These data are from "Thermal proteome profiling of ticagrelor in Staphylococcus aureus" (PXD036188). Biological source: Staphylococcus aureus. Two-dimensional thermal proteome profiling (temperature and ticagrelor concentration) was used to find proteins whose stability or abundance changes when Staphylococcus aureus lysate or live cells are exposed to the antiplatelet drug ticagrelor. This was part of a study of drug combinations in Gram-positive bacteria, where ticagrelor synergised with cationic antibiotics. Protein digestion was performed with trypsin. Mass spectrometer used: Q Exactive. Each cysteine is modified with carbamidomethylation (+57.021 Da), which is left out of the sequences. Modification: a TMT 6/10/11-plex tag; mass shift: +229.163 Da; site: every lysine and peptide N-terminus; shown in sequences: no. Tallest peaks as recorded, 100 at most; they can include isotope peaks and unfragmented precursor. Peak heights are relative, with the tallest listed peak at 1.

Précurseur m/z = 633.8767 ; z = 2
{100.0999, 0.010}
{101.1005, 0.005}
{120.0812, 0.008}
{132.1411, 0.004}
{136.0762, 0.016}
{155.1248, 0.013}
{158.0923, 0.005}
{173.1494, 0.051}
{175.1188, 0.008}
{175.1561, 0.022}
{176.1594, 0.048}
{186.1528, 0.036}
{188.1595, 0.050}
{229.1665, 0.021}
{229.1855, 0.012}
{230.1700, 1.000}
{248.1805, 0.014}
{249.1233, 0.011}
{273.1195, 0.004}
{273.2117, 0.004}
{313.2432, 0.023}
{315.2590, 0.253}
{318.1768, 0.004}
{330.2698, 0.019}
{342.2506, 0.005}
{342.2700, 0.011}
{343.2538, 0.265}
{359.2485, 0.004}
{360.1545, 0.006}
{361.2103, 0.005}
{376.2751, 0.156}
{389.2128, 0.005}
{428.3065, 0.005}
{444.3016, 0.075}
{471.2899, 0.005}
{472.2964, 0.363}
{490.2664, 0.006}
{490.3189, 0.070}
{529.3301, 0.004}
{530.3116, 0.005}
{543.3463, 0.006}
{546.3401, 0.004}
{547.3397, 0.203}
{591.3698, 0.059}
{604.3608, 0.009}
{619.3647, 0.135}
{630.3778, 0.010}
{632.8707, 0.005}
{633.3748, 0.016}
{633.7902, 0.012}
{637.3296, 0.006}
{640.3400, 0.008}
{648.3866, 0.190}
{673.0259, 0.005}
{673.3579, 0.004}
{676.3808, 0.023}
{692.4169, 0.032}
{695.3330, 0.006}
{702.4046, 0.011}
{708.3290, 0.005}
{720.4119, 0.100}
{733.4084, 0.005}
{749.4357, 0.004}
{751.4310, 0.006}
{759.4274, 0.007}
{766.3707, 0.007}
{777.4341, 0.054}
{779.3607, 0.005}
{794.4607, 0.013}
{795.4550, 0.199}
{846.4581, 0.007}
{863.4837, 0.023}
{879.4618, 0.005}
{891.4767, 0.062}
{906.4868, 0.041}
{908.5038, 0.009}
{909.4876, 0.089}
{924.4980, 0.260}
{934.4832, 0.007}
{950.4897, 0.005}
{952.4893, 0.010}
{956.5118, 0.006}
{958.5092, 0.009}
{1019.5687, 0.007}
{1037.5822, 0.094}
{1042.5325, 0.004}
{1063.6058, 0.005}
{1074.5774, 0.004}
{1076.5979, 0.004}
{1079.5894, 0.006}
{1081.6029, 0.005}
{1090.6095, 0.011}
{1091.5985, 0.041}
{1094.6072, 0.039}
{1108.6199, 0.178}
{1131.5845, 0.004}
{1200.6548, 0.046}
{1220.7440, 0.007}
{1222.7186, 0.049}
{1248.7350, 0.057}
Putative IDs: {"IEFTGNK": "99%"}
Modifications: only the fixed ones; Theoretical neutral mass: 1265.7385 Da; Cleavages seen: 6 of 6; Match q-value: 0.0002; From protein: Large ribosomal subunit protein uL13 (rplM, Q99S51); Protein positions: 63-69; Species: Staphylococcus aureus; Order not fixed by the main ion series: none
Peak annotations: [(120.0812, "imm(F)"), (230.1700, "whole tag"), (249.1233, "internal FT"), (273.1195, "internal TGN"), (315.2590, "a1+"), (343.2538, "b1+"), (359.2485, "y1-NH3+"), (376.2751, "y1+"), (444.3016, "a2+"), (472.2964, "b2+"), (490.3189, "y2+"), (529.3301, "y3-H2O+"), (530.3116, "y3-NH3+"), (547.3397, "y3+"), (591.3698, "a3+"), (619.3647, "b3+"), (630.3778, "y4-H2O+"), (648.3866, "y4+"), (692.4169, "a4+"), (702.4046, "b4-H2O+"), (720.4119, "b4+"), (749.4357, "a5+"), (759.4274, "b5-H2O+"), (777.4341, "b5+"), (795.4550, "y5+"), (863.4837, "a6+"), (891.4767, "b6+"), (906.4868, "y6-H2O+"), (924.4980, "y6+")]